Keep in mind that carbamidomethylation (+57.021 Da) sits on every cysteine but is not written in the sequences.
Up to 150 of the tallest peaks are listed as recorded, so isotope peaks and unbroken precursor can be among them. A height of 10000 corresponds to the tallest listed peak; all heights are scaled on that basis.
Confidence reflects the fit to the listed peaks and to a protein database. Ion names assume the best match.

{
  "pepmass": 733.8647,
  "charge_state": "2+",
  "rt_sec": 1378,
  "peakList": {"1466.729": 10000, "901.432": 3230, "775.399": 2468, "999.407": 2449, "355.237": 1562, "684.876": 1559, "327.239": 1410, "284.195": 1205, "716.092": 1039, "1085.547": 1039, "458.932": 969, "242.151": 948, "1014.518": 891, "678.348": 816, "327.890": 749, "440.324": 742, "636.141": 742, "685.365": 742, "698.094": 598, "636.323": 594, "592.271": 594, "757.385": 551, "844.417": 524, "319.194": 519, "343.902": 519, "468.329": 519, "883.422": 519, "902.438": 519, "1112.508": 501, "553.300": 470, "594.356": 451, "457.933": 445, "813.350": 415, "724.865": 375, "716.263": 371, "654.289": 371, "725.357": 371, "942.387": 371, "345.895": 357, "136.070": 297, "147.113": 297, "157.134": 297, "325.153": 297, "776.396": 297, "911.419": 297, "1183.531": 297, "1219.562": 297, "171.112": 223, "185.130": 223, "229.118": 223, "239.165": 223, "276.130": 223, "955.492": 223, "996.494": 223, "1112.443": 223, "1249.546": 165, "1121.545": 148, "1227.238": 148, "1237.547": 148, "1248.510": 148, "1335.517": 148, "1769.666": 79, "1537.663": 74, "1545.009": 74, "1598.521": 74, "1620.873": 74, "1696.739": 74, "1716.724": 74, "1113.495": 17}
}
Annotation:
147.11	y1
157.13	int LA-CO
171.11	b2
185.13	int LA
242.15	int GLA
284.20	b3
319.19	y3
327.24	a4
355.24	b4
592.27	y12++
594.36	b7-H3PO4
678.35	y7
684.88	precursor-H3PO4++
724.87	precursor-H2O++
725.36	precursor-NH3++
757.39	y8-H2O
775.40	y8
776.40	y8 13C
844.42	y9-H3PO4
901.43	y10-H3PO4
902.44	y10-H3PO4 13C
942.39	y9
999.41	y10
1014.52	y11-H3PO4
1085.55	y12-H3PO4
1112.51	y11
1183.53	y12
1219.56	b13
1466.73	precursor
Likeliest peptide: LGLAIGS(ph)PGTSNATK
Estimated probability: 99%
Mods: phosphorylation on S7; Error: -2.0 ppm; Intensity explained: 71%; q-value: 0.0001; Measured neutral mass: 1465.715 Da; Order not shown by the fragments: L1-G2, G9-N12

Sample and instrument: The study looks for phosphoproteins that act downstream of SnRK2 protein kinases in abscisic acid (ABA) signalling in the moss Physcomitrella patens. Phosphoproteomes of a SnRK2 quadruple knockout mutant were measured by label-free LC-MS/MS, presumably alongside wild type. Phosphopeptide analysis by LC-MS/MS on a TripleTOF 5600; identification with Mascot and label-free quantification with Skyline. Sample details: organism: Physcomitrella patens. Digestion of the proteins employed trypsin. Mass spectrometer: TripleTOF 5600.